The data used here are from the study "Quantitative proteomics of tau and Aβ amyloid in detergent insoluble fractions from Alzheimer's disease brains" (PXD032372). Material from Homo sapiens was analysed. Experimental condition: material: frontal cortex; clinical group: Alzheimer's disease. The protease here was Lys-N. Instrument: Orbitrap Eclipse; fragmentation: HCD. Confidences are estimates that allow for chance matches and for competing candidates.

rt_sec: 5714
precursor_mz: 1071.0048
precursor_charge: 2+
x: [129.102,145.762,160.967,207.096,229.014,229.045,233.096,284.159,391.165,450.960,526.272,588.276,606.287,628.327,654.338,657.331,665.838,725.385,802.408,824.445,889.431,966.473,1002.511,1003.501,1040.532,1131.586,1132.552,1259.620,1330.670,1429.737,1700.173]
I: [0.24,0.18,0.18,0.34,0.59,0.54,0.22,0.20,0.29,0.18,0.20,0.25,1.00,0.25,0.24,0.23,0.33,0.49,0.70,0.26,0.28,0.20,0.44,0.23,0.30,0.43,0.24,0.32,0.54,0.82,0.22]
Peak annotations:
y2+ 207.10
int MT 233.10
int PVS 284.16
y4-H2O+ 391.17
b5-H2O+ 588.28
b5+ 606.29
b12-NH3++ 657.33
b12++ 665.84
b7+ 802.41
b8+ 889.43
b9+ 1002.51
b10+ 1131.59
b11+ 1259.62
b12+ 1330.67
b13+ 1429.74
Candidates, best first:
1. KQDSFPVSLEQAVTDSAMTS [probable]
Mods: none; Error: -2.0 ppm; Intensity explained: 58%; Cleavages seen: 9 of 19; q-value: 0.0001; Organism: Homo sapiens; Precursor neutral mass: 2139.995 Da; Order not shown by the fragments: K1-F5, P6-V7, T14-M18, T19-S20